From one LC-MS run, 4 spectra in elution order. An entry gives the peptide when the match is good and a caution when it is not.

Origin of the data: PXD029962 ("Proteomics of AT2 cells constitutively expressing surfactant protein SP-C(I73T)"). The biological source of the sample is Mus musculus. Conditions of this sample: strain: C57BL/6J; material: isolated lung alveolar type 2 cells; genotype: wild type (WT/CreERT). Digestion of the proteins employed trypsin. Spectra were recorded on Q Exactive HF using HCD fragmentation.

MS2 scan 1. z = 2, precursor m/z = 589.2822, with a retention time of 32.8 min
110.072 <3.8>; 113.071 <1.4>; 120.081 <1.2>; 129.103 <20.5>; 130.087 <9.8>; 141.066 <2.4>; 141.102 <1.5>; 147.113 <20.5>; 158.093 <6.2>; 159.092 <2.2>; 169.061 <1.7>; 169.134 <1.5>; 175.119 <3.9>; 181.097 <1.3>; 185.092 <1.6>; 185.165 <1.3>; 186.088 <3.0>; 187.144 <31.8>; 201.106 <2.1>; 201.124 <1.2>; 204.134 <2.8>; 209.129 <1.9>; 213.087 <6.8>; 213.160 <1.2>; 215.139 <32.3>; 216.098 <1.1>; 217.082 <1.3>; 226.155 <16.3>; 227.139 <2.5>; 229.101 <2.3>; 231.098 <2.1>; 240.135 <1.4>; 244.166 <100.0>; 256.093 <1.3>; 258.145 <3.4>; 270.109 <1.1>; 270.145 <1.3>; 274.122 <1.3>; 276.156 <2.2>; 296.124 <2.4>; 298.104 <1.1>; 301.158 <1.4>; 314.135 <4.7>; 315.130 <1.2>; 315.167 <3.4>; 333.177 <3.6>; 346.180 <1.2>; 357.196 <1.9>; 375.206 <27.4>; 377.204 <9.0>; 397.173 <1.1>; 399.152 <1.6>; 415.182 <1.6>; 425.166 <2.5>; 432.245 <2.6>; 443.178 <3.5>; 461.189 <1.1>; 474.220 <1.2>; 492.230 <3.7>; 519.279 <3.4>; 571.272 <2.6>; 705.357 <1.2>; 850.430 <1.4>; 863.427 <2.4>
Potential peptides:
1. NAEGTWSVE[Carbamidomethyl]K: 75%
Peaks accounted for: y1 = 147.113, y2 = 333.177, y3 = 432.245, y4 = 519.279, y5 = 705.357, y7 = 863.427, b2 = 186.088, b3 = 315.130, y1-H2O = 129.103, y1-NH3 = 130.087, y2-H2O = 315.167, b2-NH3 = 169.061, b3-NH3 = 298.104, a2 = 158.093, immonium W = 159.092

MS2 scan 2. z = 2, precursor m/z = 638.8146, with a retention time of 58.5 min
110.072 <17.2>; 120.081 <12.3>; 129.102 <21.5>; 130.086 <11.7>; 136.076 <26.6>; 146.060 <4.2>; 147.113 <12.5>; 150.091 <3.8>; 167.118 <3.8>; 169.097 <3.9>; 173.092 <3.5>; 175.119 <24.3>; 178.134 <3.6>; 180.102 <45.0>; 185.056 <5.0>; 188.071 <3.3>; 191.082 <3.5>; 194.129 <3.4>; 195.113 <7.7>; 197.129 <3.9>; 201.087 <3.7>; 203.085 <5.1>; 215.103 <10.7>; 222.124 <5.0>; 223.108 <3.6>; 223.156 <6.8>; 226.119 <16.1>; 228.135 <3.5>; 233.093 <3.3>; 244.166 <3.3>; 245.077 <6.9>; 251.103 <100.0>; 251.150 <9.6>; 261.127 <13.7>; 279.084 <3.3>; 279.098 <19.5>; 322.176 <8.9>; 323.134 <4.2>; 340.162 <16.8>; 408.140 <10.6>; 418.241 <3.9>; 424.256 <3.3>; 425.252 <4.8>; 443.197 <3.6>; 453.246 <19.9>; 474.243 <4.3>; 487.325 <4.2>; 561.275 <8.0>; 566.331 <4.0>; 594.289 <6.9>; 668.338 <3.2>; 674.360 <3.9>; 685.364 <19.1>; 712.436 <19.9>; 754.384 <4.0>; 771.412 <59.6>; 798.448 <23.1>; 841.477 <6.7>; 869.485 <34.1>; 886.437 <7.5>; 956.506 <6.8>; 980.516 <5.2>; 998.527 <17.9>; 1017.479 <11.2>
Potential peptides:
1. DYEALN[Ammonia-loss]GLKDR: 70%
Peaks accounted for: y1 = 175.119, y3 = 418.241, y6 = 685.364, y7 = 798.448, y8 = 869.485, y9 = 998.527, b2 = 279.098, b3 = 408.140, y6-NH3 = 668.338, y9-H2O = 980.516, a2 = 251.103, immonium Y = 136.076

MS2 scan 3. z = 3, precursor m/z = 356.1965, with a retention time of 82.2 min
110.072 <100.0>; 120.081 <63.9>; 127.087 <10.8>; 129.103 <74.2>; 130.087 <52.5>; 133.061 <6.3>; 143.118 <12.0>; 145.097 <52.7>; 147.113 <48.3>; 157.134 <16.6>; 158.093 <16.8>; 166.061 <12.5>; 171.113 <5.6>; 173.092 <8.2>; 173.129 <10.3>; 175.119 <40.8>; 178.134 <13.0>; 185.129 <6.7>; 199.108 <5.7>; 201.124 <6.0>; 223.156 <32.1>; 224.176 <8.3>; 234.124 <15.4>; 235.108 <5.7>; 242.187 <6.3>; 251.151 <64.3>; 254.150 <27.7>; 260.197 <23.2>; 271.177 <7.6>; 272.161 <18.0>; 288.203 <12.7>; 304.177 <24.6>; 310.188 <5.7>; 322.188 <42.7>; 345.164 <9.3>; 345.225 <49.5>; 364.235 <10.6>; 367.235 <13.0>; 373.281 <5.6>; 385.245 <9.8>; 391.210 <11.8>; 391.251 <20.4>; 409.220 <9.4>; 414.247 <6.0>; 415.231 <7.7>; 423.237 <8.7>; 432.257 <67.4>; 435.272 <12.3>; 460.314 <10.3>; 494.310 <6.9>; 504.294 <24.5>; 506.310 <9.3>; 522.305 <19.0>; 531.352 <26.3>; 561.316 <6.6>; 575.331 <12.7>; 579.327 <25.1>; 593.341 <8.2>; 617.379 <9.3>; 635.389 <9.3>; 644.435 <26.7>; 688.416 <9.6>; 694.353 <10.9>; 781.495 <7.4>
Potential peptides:
1. MKLN[Deamidated]FSGLR: 95%
PTMs: deamidation on N4
Bonds covered: 6 of 8
Protein: Carbonyl reductase [NADPH] 2 (Cbr2, P08074)
Position in protein: 1-9
Peaks accounted for: y1 = 175.119, y2 = 288.203, y3 = 345.225, y4 = 432.257, y5 = 579.327, y6 = 694.353, y1-NH3 = 158.093, y2-NH3 = 271.177, y4-H2O = 414.247, y4-NH3 = 415.231, y5-H2O = 561.316, immonium F = 120.081

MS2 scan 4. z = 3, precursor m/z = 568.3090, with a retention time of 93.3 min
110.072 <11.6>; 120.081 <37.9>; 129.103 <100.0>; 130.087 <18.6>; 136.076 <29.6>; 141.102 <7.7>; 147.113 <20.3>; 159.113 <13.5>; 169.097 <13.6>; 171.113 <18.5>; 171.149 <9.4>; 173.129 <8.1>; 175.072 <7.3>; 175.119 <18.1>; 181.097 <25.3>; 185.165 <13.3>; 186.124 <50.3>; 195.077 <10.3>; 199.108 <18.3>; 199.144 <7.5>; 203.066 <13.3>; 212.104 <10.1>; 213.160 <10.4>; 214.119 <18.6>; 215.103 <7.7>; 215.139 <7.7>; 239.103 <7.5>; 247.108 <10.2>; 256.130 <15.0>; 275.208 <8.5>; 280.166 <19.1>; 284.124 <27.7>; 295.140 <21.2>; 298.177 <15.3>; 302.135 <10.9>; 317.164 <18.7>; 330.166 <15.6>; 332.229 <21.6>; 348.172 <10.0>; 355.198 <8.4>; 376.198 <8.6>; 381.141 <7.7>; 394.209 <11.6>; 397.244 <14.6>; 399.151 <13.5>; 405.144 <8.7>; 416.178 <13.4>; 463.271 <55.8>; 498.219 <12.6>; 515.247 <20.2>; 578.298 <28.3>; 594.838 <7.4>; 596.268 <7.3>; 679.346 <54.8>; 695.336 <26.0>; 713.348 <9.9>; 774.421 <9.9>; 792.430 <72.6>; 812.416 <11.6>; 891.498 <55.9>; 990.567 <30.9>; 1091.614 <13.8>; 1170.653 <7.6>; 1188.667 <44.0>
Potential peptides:
1. VN[Deamidated]SVNPTVVLTDMGKK: 95%
PTMs: deamidation on N2
Bonds covered: 13 of 15
Protein: Carbonyl reductase [NADPH] 2 (Cbr2, P08074)
Position in protein: 174-189
Peaks accounted for: y1 = 147.113, y2 = 275.208, y3 = 332.229, y4 = 463.271, y5 = 578.298, y6 = 679.346, y7 = 792.430, y8 = 891.498, y9 = 990.567, y10 = 1091.614, y11 = 1188.667, y11²⁺ = 594.838, b2 = 215.103, b3 = 302.135, b5 = 515.247, b7 = 713.348, b8 = 812.416, y1-H2O = 129.103, y1-NH3 = 130.087, y7-H2O = 774.421, y11-H2O = 1170.653, b3-H2O = 284.124, b5-NH3 = 498.219, b7-H2O = 695.336, PT-CO internal = 171.113, VV-CO internal = 171.149, N[Deamidated]S-CO internal = 175.072, PT-H2O internal = 181.097, VL-CO internal = 185.165, GK internal = 186.124, PT internal = 199.108, VV internal = 199.144, N[Deamidated]S internal = 203.066, NP internal = 212.104, VL internal = 213.160, VN internal = 214.119, LT internal = 215.139, PTV-H2O internal = 280.166, PTV internal = 298.177, MGK internal = 317.164, LTD internal = 330.166, PTVV internal = 397.244, TDMG internal = 405.144, N[Deamidated]SVN internal = 416.178